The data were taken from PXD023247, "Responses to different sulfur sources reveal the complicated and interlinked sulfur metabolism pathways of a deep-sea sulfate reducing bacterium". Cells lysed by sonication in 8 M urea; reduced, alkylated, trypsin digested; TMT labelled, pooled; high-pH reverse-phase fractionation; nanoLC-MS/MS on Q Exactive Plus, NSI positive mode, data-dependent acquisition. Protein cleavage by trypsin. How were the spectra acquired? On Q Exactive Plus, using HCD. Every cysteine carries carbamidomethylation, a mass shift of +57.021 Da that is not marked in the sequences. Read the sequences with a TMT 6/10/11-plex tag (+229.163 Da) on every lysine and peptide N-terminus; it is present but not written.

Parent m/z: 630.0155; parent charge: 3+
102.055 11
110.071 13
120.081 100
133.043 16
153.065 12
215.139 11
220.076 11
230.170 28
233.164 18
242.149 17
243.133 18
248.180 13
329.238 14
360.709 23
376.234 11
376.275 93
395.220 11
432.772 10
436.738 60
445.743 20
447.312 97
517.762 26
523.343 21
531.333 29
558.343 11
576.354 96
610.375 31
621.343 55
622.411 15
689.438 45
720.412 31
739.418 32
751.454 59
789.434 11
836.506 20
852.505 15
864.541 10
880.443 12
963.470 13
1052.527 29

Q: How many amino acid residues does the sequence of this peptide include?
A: The peptide is 12 residues long.

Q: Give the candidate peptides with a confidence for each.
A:
#1 YLDVCTAFLEAK	0.99

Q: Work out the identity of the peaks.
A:
| m/z | ion |
|---|---|
| 376.275 | y1 |
| 447.312 | y2 |
| 576.354 | y3 |
| 689.438 | y4 |
| 836.506 | y5 |
| 621.343 | b3 |
| 720.412 | b4 |
| 880.443 | b5 |
| 1052.527 | b7 |
| 558.343 | y3-H2O |
| 963.470 | b6-H2O |
| 215.139 | internal LE-CO |
| 243.133 | internal LE |
| 102.055 | imm E |
| 120.081 | imm F |
| 133.043 | imm C(cam) |
| 230.170 | cleaved tag |

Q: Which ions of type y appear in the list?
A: y1, y2, y3, y4 and y5.

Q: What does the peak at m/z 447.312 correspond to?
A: The ion y2 gives the peak at m/z 447.312; it corresponds to the last 2 residues (AK), charge 1+.